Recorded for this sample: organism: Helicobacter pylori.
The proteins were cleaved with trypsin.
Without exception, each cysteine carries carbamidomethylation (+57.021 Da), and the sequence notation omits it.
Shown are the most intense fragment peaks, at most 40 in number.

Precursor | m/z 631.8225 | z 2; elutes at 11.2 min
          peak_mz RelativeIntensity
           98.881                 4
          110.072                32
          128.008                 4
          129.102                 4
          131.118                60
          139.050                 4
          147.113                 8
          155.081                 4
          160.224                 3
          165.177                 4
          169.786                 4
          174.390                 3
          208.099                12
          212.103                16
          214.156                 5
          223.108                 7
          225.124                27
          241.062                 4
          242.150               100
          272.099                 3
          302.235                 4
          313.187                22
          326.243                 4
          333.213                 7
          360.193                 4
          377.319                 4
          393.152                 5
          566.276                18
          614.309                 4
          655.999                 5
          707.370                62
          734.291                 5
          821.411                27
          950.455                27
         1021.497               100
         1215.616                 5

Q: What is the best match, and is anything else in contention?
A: LQAENPNYSVK [99%]

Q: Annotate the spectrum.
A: 129.102 y1-H2O, 147.113 y1, 212.103 NP internal, 214.156 a2, 225.124 b2-NH3, 242.150 b2, 313.187 b3, 333.213 y3, 566.276 y10-H2O^2, 707.370 y6, 821.411 y7, 950.455 y8, 1021.497 y9

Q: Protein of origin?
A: Endolytic peptidoglycan transglycosylase RlpA (rlpA, O26091, Helicobacter pylori), residues 268 to 278.